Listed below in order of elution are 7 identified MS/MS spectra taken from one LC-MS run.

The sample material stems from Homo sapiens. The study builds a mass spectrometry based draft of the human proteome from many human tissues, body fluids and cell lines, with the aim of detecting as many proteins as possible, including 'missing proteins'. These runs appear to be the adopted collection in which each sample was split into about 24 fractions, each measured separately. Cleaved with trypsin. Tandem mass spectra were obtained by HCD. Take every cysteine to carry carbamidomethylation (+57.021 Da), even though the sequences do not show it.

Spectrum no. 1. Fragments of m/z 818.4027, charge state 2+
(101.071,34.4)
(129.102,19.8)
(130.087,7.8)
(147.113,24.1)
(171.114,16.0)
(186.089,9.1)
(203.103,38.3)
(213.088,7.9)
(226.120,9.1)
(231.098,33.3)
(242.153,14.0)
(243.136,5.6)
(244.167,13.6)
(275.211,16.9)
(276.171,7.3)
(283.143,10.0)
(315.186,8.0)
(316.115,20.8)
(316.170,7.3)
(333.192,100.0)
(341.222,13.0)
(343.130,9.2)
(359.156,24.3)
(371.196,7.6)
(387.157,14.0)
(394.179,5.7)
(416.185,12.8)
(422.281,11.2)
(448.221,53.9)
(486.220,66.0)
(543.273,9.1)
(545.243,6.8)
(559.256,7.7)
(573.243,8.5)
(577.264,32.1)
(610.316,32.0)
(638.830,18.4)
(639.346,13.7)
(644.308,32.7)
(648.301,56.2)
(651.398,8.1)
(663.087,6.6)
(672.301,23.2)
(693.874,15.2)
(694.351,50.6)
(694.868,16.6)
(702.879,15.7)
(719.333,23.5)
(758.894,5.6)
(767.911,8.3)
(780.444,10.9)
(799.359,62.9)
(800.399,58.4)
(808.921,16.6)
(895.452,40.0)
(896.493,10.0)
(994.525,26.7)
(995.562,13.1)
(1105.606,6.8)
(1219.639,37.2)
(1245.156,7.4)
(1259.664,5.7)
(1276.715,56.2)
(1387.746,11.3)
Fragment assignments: 147.11 y1, 275.21 y2, 422.28 y3, 895.45 y7, 448.22 y7²⁺, 994.53 y8, 1219.64 y10, 610.32 y10²⁺, 638.83 y11²⁺, 231.10 b2, 359.16 b3, 416.19 b4, 129.10 y1-H2O, 130.09 y1-NH3, 694.35 y12-NH3²⁺, 213.09 b2-H2O, 203.10 a2, 283.14 int(QGP), 101.07 Q immonium
Rank 1: TEQGPQVDETQFKK with an M+1 precursor (fairly high, 90%)
Formula: C70H111N19O26
Cleavages seen: 8 of 13
From protein: Aldehyde dehydrogenase, mitochondrial (ALDH2, P05091)

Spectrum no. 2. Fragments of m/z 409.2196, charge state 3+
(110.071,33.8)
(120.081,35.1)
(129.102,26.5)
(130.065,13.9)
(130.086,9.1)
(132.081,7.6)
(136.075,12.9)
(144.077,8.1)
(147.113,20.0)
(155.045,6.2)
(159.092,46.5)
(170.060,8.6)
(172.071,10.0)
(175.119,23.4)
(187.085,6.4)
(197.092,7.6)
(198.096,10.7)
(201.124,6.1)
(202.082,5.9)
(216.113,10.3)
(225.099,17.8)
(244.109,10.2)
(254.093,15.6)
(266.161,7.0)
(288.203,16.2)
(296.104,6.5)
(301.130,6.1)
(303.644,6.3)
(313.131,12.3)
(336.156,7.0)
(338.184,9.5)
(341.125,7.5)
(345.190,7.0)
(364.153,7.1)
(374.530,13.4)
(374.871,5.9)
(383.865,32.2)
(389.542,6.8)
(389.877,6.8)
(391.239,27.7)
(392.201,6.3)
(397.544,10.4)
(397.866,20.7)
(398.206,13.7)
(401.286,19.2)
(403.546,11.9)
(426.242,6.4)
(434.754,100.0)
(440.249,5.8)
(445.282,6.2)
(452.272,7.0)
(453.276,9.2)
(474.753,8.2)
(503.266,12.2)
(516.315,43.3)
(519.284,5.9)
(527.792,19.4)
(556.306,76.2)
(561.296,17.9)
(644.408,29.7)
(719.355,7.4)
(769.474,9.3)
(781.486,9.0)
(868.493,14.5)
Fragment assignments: 175.12 y1, 288.20 y2, 401.29 y3, 516.32 y4, 644.41 y5, 391.24 y6²⁺, 868.49 y7, 434.75 y7²⁺, 527.79 y8²⁺, 556.31 y9²⁺, 172.07 b2, 426.24 y7-NH3²⁺, 519.28 y8-NH3²⁺, 155.05 b2-NH3, 341.13 b3-NH3, 144.08 a2, 403.55 p-NH3³⁺, 216.11 int(GW-CO), 225.10 int(SH), 244.11 int(GW), 266.16 int(HK), 110.07 H immonium, 159.09 W immonium
Rank 1: NGWSHKDLLR (high, 99%)
Formula: C54H84N18O15
Precursor mass error: +0.5 ppm
Cleavages seen: 9 of 9
From protein: RNA-binding protein RO60 (RO60, P10155)

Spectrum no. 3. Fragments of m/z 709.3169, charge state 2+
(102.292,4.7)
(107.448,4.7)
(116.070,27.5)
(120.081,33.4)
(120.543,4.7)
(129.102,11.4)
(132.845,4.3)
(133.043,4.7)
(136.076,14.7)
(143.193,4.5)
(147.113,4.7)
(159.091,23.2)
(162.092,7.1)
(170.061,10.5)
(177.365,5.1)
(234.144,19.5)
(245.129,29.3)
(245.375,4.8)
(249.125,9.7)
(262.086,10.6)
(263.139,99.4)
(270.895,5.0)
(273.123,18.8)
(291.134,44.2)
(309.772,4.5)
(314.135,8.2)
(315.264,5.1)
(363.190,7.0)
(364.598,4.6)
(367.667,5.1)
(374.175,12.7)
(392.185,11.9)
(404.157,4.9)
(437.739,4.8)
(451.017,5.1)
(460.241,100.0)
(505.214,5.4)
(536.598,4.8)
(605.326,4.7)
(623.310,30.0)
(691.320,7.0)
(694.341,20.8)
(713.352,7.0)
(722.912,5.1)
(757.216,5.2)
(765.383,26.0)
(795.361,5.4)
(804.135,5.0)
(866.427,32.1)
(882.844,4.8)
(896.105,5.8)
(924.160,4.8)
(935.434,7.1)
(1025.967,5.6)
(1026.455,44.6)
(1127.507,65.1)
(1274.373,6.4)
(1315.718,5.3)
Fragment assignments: 147.11 y1, 234.14 y2, 363.19 y3, 460.24 y4, 623.31 y5, 694.34 y6, 765.38 y7, 866.43 y8, 1026.46 y9, 1127.51 y10, 291.13 b2, 392.19 b3, 129.10 y1-H2O, 505.21 y9-NH3²⁺, 273.12 b2-H2O, 374.18 b3-H2O, 116.07 a1, 263.14 a2, 249.13 int(FT), 262.09 int(TC), 314.14 int(PES), 120.08 F immonium, 133.04 C(cam) immonium, 136.08 Y immonium
Rank 1: [Acetyl]-TFTCTAAYPESK (high, 99%)
Formula: C62H92N14O22S
Precursor mass error: -2.7 ppm
Cleavages seen: 10 of 11
From protein: Immunoglobulin heavy constant alpha 1 (IGHA1, P01876)

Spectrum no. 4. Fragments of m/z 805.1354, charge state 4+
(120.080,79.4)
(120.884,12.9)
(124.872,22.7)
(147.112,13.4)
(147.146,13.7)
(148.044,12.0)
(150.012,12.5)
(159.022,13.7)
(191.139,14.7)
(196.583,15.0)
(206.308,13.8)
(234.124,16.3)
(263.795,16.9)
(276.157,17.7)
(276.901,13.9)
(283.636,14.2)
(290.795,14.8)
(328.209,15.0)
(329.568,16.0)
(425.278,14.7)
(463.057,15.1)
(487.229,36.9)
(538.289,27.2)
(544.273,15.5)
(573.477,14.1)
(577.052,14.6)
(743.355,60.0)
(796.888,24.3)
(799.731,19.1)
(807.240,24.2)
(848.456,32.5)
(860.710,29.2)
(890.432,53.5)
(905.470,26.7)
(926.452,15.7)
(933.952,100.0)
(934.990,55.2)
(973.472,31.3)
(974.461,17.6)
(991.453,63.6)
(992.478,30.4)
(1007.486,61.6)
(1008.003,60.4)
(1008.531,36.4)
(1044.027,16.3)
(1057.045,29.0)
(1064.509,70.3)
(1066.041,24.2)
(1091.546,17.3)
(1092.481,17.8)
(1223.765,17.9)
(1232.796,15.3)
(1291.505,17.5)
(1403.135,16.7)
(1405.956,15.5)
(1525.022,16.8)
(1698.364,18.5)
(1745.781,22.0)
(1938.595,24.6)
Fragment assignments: 147.11 y1, 276.16 y2, 538.29 y4, 933.95 y16²⁺, 1007.49 y17²⁺, 1064.51 y18²⁺, 991.45 b8, 487.23 b8-H2O²⁺, 120.08 F immonium
Rank 1: [Acetyl]-LYHSEAFTVNFGDTEEAKKQINDYVEK (fairly high, 90%)
Formula: C144H213N35O49
Precursor mass error: -3.9 ppm
Cleavages seen: 7 of 26
From protein: Alpha-1-antitrypsin (SERPINA1, P01009)

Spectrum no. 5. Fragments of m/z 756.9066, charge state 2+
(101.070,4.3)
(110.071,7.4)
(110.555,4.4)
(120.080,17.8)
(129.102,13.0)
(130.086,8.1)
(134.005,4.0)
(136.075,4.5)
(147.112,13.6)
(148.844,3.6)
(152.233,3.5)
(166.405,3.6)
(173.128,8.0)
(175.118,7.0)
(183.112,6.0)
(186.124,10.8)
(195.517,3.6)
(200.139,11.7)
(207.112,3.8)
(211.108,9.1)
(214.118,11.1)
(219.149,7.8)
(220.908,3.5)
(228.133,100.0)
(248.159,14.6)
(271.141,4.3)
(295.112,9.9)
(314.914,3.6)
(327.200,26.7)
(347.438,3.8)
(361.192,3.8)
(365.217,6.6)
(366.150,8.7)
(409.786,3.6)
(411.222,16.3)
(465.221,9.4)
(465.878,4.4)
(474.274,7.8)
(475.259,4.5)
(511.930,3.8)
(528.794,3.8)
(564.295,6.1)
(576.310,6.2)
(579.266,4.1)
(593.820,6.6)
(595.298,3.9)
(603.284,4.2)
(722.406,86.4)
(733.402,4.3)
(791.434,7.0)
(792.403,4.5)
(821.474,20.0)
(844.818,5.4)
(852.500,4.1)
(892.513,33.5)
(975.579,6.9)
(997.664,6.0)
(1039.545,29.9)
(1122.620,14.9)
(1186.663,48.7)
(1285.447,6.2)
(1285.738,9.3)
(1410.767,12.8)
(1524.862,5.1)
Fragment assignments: 147.11 y1, 248.16 y2, 411.22 y3, 722.41 y6, 821.47 y7, 892.51 y8, 1039.55 y9, 228.13 b2, 327.20 b3, 474.27 b4, 129.10 y1-H2O, 130.09 y1-NH3, 1122.62 y10-CH4SO, 211.11 b2-NH3, 200.14 a2, 186.12 int(NV-CO), 214.12 int(NV), 295.11 int(FM[Oxidation]), 366.15 int(FM[Oxidation]A), 120.08 F immonium, 136.08 Y immonium
Rank 1: INVFM[Oxidation]AVPTIYTK (high, 99%)
Formula: C71H113N15O19S
Precursor mass error: -4.7 ppm
Cleavages seen: 9 of 12
From protein: Malonate--CoA ligase ACSF3, mitochondrial (ACSF3, Q4G176)

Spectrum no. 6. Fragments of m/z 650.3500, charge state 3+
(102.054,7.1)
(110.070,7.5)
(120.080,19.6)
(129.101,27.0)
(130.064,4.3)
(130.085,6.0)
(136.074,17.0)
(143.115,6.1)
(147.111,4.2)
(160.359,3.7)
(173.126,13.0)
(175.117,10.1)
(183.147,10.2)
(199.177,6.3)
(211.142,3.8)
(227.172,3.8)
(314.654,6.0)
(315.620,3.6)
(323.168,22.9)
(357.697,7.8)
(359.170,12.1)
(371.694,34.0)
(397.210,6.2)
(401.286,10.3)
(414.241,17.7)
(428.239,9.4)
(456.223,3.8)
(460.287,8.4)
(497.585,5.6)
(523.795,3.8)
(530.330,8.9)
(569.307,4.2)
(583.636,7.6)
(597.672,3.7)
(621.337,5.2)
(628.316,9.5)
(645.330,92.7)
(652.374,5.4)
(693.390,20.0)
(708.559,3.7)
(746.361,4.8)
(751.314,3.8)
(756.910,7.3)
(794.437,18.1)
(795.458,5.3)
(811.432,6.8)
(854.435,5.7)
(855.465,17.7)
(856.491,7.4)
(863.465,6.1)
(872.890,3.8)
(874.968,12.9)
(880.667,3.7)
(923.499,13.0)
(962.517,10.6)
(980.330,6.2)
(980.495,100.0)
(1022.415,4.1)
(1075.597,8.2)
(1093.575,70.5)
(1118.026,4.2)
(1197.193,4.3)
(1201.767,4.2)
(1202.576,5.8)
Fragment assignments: 175.12 y1, 401.29 y3, 530.33 y4, 693.39 y5, 794.44 y6, 980.50 y8, 1093.58 y9, 652.37 y11²⁺, 645.33 b6, 323.17 b6²⁺, 371.69 b7²⁺, 855.47 b8, 428.24 b8²⁺, 628.32 b6-NH3, 314.65 b6-NH3²⁺, 569.31 b11-NH3²⁺, 183.15 int(PL-CO), 199.18 int(LL-CO), 211.14 int(PL), 227.17 int(LL), 359.17 int(PFN), 456.22 int(PFNP), 102.05 E immonium, 120.08 F immonium, 136.07 Y immonium
Rank 1: TGKPFNPLLGETYELIR with an M+1 precursor (fairly high, 90%)
Formula: C90H142N22O26
Cleavages seen: 9 of 16
From protein: Oxysterol-binding protein-related protein 2 (OSBPL2, Q9H1P3)

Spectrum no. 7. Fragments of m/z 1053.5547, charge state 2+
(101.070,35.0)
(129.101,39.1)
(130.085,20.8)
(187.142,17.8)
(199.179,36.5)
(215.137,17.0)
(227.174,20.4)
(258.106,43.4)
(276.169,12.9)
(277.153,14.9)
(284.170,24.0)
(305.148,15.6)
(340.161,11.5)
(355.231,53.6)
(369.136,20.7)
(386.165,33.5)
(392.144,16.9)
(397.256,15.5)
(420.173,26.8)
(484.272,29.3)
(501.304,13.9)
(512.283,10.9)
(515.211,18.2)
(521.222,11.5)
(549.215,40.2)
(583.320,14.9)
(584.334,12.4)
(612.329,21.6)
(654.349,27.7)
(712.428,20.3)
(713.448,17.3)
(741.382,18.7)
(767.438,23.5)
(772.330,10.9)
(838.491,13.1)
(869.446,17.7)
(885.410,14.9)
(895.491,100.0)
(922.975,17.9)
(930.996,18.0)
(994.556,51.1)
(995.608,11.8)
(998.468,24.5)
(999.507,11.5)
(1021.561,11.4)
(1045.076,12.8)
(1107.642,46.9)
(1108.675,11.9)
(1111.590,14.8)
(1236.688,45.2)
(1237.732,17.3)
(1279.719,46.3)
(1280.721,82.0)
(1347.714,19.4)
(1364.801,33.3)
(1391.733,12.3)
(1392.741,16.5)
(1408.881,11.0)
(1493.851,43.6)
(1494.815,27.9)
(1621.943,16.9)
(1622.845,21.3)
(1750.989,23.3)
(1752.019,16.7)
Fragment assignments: 284.17 y2, 397.26 y3, 512.28 y4, 583.32 y5, 654.35 y6, 767.44 y7, 838.49 y8, 895.49 y9, 994.56 y10, 1107.64 y11, 1236.69 y12, 227.17 b2, 355.23 b3, 484.27 b4, 612.33 b5, 741.38 b6, 869.45 b7, 998.47 b8, 129.10 y1-H2O, 130.09 y1-NH3, 1347.71 y13-NH3, 199.18 a2, 584.33 a5, 258.11 int(QE), 386.17 int(QEQ), 101.07 Q immonium
Rank 1: LIQEQEQELVGALAADLHK with an M+1 precursor (fairly high, 85%); alternatively LIQEQEQ[Deamidated]ELVGALAADLHK (very low, 5%)
Formula: C92H153N25O31
Cleavages seen: 16 of 18
From protein: Aldehyde dehydrogenase, dimeric NADP-preferring (ALDH3A1, P30838)